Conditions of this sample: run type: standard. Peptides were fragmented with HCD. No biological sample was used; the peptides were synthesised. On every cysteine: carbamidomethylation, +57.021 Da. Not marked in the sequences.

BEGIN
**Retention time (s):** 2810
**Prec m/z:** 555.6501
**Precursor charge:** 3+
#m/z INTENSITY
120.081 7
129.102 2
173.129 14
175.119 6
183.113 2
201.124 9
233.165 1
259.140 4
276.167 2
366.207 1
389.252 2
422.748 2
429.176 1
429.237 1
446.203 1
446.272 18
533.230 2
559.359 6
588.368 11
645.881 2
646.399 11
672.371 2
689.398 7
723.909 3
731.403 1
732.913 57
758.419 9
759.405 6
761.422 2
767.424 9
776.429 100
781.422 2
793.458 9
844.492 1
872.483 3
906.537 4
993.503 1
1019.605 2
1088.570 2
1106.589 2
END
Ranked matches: {"ISSSDRILFSLGITR": "99%"}
Modifications: none
Formula: C73H125N21O23
Monoisotopic mass: 1663.9257 Da
Order not fixed by the main ion series: R6-I7, F9-S10
Fragment ions: 175.119 (y1), 276.167 (y2), 389.252 (y3), 446.272 (y4), 559.359 (y5), 793.458 (y7), 906.537 (y8), 588.368 (y10^2), 645.881 (y11^2), 689.398 (y12^2), 732.913 (y13^2), 776.429 (y14^2), 201.124 (b2), 759.405 (b7), 872.483 (b8), 1106.589 (b10), 259.140 (y2-NH3), 723.909 (y13-H2O^2), 767.424 (y14-H2O^2), 183.113 (b2-H2O), 1088.570 (b10-H2O), 173.129 (a2), 731.403 (a7), 844.492 (a8), 446.203 (internal SSDR), 120.081 (imm. F)